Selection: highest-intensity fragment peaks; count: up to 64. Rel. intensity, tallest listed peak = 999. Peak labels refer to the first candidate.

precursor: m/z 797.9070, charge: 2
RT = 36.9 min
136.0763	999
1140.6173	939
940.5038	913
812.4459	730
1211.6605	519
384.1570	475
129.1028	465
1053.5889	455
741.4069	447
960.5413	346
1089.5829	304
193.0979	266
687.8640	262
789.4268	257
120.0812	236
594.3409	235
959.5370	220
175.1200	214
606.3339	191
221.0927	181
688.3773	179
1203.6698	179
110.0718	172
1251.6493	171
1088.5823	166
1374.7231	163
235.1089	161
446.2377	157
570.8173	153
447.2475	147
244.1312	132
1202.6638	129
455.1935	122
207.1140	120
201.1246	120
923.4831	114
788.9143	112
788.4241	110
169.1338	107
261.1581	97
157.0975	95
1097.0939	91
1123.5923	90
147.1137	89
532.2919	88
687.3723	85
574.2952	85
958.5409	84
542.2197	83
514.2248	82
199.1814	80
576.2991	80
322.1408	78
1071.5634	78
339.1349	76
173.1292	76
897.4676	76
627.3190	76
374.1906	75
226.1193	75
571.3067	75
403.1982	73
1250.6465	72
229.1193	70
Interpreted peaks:
- 175.12: y(1)+
- 594.34: y(5)+
- 741.41: y(6)+
- 812.45: y(7)+
- 940.50: y(8)+
- 1053.59: y(9)+
- 1140.62: y(10)+
- 570.82: y(10)++
- 1211.66: y(11)+
- 606.33: y(11)++
- 1374.72: y(12)+
- 687.86: y(12)++
- 221.09: b(2)+
- 384.16: b(3)+
- 455.19: b(4)+
- 923.48: y(8)-NH3+
- 1123.59: y(10)-NH3+
- 193.10: a(2)+
- 173.13: internal SL-CO
- 201.12: internal SL
- 207.11: internal YA-CO
- 235.11: internal YA
- 322.14: internal YAS
- 120.08: immonium F
- 136.08: immonium Y
Top candidate: GYYASLQAFFSGKR, 99%
Modified residues: none | Formula: C75H107N19O20 | Theoretical neutral mass: 1593.7940 Da | Intensity explained: 62% | Cleavages seen: 9 of 13 | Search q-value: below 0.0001 | From protein: Outer membrane protein assembly factor BamA (bamA, Q729H8) | Location: 491-504 | Protein's organism: Nitratidesulfovibrio vulgaris | Neutral mass: 1593.799 Da | Order not shown by the fragments: G1-Y2, F10-K13

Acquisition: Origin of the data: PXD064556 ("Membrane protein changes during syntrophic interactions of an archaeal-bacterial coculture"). Species in the dataset: Nitratidesulfovibrio vulgaris str. Hildenborough and Methanococcus maripaludis S2. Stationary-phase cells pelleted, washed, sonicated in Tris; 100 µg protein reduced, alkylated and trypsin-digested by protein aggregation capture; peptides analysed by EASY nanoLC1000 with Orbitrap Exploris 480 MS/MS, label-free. The peptides come from proteins digested with trypsin. Acquisition: HCD on Orbitrap Exploris 480.